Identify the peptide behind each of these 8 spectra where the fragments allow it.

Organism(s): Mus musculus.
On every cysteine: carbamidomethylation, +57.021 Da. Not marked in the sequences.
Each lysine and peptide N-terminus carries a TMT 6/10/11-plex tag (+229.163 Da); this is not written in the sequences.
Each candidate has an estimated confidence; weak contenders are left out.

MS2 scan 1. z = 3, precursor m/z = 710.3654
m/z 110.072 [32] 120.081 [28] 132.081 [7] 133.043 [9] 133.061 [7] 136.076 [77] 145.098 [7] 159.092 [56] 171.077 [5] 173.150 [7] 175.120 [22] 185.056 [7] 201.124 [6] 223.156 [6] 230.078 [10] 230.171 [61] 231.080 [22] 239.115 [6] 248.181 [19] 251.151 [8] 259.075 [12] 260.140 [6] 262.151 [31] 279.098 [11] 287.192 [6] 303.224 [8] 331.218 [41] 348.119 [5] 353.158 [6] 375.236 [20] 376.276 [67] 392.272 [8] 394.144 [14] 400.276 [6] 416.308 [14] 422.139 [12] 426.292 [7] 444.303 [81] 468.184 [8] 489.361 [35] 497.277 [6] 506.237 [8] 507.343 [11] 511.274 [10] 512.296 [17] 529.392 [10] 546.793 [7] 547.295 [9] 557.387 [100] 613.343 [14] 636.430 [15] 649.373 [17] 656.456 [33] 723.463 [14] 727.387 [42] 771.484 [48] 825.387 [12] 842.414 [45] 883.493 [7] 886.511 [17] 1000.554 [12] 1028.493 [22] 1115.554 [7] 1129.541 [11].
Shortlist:
1. TILVDN[Deamidated]NTWN[Deamidated]NTHISR 85%
2. TILVDNN[Deamidated]TWN[Deamidated]NTHISR 5%
The peaks do not settle the modification site.
Calculated mass: 2128.0752 Da
Interpreted peaks, assuming the first: 110.07 H immonium; 159.09 W immonium; 175.12 y1+; 201.12 int IS; 223.16 int HI-CO; 230.08 int N[Deamidated]N; 230.17 whole tag; 239.12 int TH; 251.15 int HI; 262.15 y2+; 303.22 a1+; 331.22 b1+; 353.16 int NTH; 375.24 y3+; 416.31 a2+; 426.29 b2-H2O+; 444.30 b2+; 468.18 int N[Deamidated]NTH; 506.24 y8-NH3++; 512.30 y4+; 529.39 a3+; 557.39 b3+; 613.34 y5+; 656.46 b4+; 727.39 y6+; 771.48 b5+; 825.39 y7-NH3+; 842.41 y7+; 886.51 b6+; 1000.55 b7+; 1028.49 y8+; 1129.54 y9+

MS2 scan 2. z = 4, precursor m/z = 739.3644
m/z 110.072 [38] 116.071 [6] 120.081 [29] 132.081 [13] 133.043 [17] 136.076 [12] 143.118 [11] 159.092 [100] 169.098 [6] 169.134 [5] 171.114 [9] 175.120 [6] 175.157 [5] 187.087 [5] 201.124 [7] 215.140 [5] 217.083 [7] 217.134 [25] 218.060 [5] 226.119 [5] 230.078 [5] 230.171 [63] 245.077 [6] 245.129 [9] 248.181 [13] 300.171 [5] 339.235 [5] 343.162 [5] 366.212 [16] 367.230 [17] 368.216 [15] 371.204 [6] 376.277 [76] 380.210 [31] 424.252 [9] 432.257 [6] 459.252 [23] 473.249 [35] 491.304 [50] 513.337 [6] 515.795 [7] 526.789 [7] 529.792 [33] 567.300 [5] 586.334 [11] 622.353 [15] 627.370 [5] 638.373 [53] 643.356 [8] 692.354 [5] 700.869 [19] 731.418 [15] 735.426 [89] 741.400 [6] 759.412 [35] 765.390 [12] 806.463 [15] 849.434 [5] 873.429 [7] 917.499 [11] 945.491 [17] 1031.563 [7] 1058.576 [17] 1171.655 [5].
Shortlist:
1. HGPTHWLLNN[Deamidated]ETDCGWAPFDK 80%
2. HGPTHWLLN[Deamidated]NETDCGWAPFDK 10%
Interpreted peaks, assuming the first: 110.07 H immonium; 120.08 F immonium; 133.04 C(cam) immonium; 159.09 W immonium; 169.10 int AP; 217.08 int TD; 217.13 int PF-CO; 218.06 int CG; 230.08 int NN[Deamidated]; 230.17 whole tag; 245.08 int N[Deamidated]E; 245.13 int PF; 300.17 int WL; 339.24 a1+; 343.16 int LNN[Deamidated]; 367.23 b1+; 368.22 y4++; 371.20 b5-H2O++; 376.28 y1+; 380.21 b5++; 424.25 b2+; 473.25 b6++; 491.30 y2+; 529.79 b7++; 586.33 b8++; 622.35 b4+; 638.37 y3+; 643.36 b9++; 692.35 b10-NH3++; 700.87 b10++; 731.42 a5+; 735.43 y4+; 741.40 b5-H2O+; 759.41 b5+; 765.39 b11++; 806.46 y5+; 873.43 b13++; 917.50 a6+; 945.49 b6+; 1058.58 b7+; 1171.66 b8+

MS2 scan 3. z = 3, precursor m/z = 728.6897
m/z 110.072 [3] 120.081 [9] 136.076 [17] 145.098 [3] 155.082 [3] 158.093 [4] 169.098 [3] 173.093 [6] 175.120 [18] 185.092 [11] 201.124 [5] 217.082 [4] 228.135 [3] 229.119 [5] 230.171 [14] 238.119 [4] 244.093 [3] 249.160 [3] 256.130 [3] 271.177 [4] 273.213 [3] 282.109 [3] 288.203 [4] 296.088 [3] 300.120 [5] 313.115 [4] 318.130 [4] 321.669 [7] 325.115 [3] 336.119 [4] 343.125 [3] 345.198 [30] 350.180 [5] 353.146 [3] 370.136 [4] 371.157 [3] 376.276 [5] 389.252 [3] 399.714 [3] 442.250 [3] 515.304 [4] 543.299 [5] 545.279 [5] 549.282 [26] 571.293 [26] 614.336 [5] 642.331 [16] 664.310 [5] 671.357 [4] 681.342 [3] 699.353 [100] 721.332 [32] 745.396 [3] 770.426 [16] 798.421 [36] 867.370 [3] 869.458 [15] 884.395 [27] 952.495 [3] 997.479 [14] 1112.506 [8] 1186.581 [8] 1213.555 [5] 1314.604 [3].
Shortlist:
1. N[Deamidated]PEAGVATTDLYGN[Deamidated]CTLR isolated at M+1 99%
Calculated mass: 2182.0415 Da
Interpreted peaks: 136.08 Y immonium; 145.10 int AT-CO; 155.08 int AT-H2O; 158.09 y1-NH3+; 173.09 int AT; 175.12 y1+; 201.12 int DL-CO; 217.08 int TD; 228.14 int AGV; 229.12 int DL; 230.17 whole tag; 271.18 y2-NH3+; 288.20 y2+; 300.12 int TTD-H2O; 318.13 int TTD; 336.12 int YGN[Deamidated]; 345.20 b1+; 389.25 y3+; 442.25 b2+; 543.30 a3+; 549.28 y4+; 571.29 b3+; 614.34 a4+; 642.33 b4+; 664.31 y5+; 671.36 a5+; 681.34 b5-H2O+; 699.35 b5+; 721.33 y6+; 770.43 a6+; 798.42 b6+; 867.37 y7-NH3+; 869.46 b7+; 884.40 y7+; 952.50 b8-H2O+; 997.48 y8+; 1112.51 y9+; 1186.58 b10+; 1213.56 y10+; 1314.60 y11+

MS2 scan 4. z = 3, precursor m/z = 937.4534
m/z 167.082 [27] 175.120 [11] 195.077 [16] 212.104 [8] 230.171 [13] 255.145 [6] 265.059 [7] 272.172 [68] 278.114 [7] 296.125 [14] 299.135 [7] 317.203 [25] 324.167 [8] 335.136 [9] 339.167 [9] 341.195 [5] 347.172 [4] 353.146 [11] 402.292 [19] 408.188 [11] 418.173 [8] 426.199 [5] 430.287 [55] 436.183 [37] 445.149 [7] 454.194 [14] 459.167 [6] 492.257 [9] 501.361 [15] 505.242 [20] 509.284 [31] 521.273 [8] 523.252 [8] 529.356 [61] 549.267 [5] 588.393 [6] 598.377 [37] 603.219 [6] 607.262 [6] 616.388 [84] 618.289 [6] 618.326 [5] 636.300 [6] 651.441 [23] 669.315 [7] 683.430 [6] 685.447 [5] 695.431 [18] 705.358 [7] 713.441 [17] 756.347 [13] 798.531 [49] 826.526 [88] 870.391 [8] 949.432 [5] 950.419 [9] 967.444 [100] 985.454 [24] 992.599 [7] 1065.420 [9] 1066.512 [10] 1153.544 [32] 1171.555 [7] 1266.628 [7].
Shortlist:
1. SLVSPIPS[Phospho]PTGTISVPNSCPAS[Phospho]PR 85%
2. SLVSPIPSPTGT[Phospho]ISVPNSCPAS[Phospho]PR 5%
The peaks do not settle the modification site.
Calculated mass: 2809.3326 Da
Interpreted peaks, assuming the first: 175.12 y1+; 212.10 int PN; 230.17 whole tag; 255.15 y2-NH3+; 265.06 int PS[Phospho]; 272.17 y2+; 299.14 int PNS; 317.20 b1+; 341.20 y3-H3PO4+; 402.29 a2+; 430.29 b2+; 459.17 int PNSC; 501.36 a3+; 509.28 y5-H3PO4+; 529.36 b3+; 588.39 a4+; 598.38 b4-H2O+; 607.26 y5+; 616.39 b4+; 669.32 y6-H3PO4+; 685.45 a5+; 695.43 b5-H2O+; 713.44 b5+; 756.35 y7-H3PO4+; 798.53 a6+; 826.53 b6+; 870.39 y8-H3PO4+; 967.44 y9-H3PO4+; 992.60 b8-H3PO4+; 1065.42 y9+; 1066.51 y10-H3PO4+; 1153.54 y11-H3PO4+; 1266.63 y12-H3PO4+

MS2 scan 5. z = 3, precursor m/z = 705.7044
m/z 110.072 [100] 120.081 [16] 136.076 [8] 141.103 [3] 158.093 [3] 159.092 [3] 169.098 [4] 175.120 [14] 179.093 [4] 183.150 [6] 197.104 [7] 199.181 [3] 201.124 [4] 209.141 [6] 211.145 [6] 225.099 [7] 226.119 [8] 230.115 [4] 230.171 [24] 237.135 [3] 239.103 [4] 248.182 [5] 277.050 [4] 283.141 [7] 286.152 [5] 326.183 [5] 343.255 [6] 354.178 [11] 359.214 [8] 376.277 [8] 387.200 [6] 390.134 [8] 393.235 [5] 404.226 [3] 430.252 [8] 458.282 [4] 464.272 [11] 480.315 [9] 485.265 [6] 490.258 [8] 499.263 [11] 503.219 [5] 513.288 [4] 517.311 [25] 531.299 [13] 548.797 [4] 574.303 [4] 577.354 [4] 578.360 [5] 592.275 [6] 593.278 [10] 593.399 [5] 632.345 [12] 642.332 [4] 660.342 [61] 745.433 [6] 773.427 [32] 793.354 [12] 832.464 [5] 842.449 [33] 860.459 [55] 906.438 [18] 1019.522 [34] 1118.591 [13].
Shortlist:
1. EATEISHVLLCN[Deamidated]ITQ[Deamidated]R 99%
Calculated mass: 2114.0881 Da
Interpreted peaks: 110.07 H immonium; 158.09 y1-NH3+; 175.12 y1+; 197.10 int SH-CO; 201.12 int IS; 209.14 int HV-CO; 225.10 int SH; 230.17 whole tag; 237.14 int HV; 286.15 y2-H2O+; 359.21 b1+; 387.20 y3-H2O+; 430.25 b2+; 490.26 b7-H2O++; 499.26 b7++; 513.29 b3-H2O+; 531.30 b3+; 548.80 b8++; 632.35 a4+; 642.33 b4-H2O+; 660.34 b4+; 745.43 a5+; 773.43 b5+; 793.35 y6+; 832.46 a6+; 842.45 b6-H2O+; 860.46 b6+; 906.44 y7+; 1019.52 y8+; 1118.59 y9+

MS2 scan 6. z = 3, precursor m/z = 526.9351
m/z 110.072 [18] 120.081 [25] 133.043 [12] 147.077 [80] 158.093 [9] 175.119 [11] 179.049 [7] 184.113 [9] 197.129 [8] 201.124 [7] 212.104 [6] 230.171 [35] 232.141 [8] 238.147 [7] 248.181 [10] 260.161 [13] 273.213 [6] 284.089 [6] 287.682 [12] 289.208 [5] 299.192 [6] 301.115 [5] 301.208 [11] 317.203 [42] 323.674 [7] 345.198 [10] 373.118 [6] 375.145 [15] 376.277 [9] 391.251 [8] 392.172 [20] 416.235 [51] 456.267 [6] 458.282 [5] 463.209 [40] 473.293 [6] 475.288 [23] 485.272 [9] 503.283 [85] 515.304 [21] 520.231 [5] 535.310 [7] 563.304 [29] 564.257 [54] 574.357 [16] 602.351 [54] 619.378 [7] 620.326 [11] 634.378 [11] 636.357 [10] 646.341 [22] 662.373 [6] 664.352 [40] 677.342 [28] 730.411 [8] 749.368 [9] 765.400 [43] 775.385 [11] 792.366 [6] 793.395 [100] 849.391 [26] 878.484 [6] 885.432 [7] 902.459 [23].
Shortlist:
1. SWVQGN[Deamidated]LTACGR 99%
Calculated mass: 1577.7823 Da
Interpreted peaks: 133.04 C(cam) immonium; 158.09 y1-NH3+; 175.12 y1+; 230.17 whole tag; 232.14 y2+; 289.21 a1+; 301.12 int QGN[Deamidated]; 317.20 b1+; 375.15 y3-NH3+; 392.17 y3+; 463.21 y4+; 475.29 a2+; 485.27 b2-H2O+; 503.28 b2+; 564.26 y5+; 574.36 a3+; 602.35 b3+; 677.34 y6+; 730.41 b4+; 792.37 y7+; 849.39 y8+; 885.43 b6-NH3+; 902.46 b6+

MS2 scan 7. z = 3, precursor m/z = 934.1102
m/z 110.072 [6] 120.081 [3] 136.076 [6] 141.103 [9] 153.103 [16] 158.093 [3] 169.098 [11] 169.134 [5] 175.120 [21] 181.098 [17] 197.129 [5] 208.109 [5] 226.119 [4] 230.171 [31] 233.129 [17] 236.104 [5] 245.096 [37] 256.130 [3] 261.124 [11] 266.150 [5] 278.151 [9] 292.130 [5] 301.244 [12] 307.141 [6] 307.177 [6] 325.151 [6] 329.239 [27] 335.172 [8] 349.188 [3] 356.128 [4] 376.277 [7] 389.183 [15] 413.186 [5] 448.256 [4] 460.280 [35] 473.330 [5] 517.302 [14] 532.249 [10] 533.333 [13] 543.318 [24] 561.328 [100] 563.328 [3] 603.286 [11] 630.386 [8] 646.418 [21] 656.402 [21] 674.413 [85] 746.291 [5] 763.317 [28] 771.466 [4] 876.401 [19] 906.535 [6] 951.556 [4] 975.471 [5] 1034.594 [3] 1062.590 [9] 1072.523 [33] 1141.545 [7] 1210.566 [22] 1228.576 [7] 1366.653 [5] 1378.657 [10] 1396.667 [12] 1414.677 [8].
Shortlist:
1. VMTIPYQPM[Oxidation]PASS[Phospho]PVICAGGQDR 95%
Calculated mass: 2799.2998 Da
Interpreted peaks: 136.08 Y immonium; 141.10 int PA-CO; 158.09 y1-NH3+; 169.10 int PA; 169.13 int PV-CO; 175.12 y1+; 197.13 int PV; 226.12 int QP; 230.17 whole tag; 233.13 int PY-CO; 245.10 int PM[Oxidation]; 256.13 int PAS; 261.12 int PY; 292.13 int YQ; 301.24 a1+; 329.24 b1+; 389.18 int PYQ; 413.19 int PM[Oxidation]PA; 460.28 b2+; 532.25 y5+; 533.33 a3+; 543.32 b3-H2O+; 561.33 b3+; 603.29 y6+; 646.42 a4+; 656.40 b4-H2O+; 674.41 b4+; 746.29 y7-NH3+; 763.32 y7+; 771.47 b5+; 876.40 y8+; 975.47 y9+; 1034.59 a7+; 1062.59 b7+; 1072.52 y10+; 1141.55 y11-H3PO4+; 1228.58 y12-H3PO4+; 1396.67 y14-H3PO4+

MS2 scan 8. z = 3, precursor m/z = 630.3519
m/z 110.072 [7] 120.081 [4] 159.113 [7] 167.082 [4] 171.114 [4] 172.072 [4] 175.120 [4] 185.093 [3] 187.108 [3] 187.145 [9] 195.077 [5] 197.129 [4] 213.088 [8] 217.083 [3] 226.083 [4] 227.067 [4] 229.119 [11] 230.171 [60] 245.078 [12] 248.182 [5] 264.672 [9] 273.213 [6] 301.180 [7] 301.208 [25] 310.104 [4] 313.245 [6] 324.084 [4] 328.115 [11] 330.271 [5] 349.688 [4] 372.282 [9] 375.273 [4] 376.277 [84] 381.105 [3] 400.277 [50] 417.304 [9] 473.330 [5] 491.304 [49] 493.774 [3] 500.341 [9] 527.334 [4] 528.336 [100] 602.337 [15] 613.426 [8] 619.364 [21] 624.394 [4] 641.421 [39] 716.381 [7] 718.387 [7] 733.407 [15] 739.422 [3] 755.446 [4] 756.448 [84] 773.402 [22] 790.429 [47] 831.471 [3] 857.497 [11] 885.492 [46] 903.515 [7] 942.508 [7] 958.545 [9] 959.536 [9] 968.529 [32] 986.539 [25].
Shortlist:
1. AVQLN[Deamidated]ETLGNQDK 99%
Calculated mass: 1888.0308 Da
Interpreted peaks: 171.11 int LG; 172.07 int GN; 217.08 int N[Deamidated]E-CO; 227.07 int N[Deamidated]E-H2O; 229.12 int LN[Deamidated]; 230.17 whole tag; 245.08 int N[Deamidated]E; 273.21 a1+; 301.18 y3-H2O++; 301.21 b1+; 372.28 a2+; 376.28 y1+; 400.28 b2+; 491.30 y2+; 493.77 y7-H2O++; 500.34 a3+; 528.34 b3+; 602.34 y3-NH3+; 613.43 a4+; 619.36 y3+; 624.39 b4-NH3+; 641.42 b4+; 716.38 y4-NH3+; 733.41 y4+; 739.42 b5-NH3+; 756.45 b5+; 773.40 y5-NH3+; 790.43 y5+; 857.50 a6+; 885.49 b6+; 903.52 y6+; 958.55 a7+; 959.54 a7+ isotope; 968.53 b7-H2O+; 986.54 b7+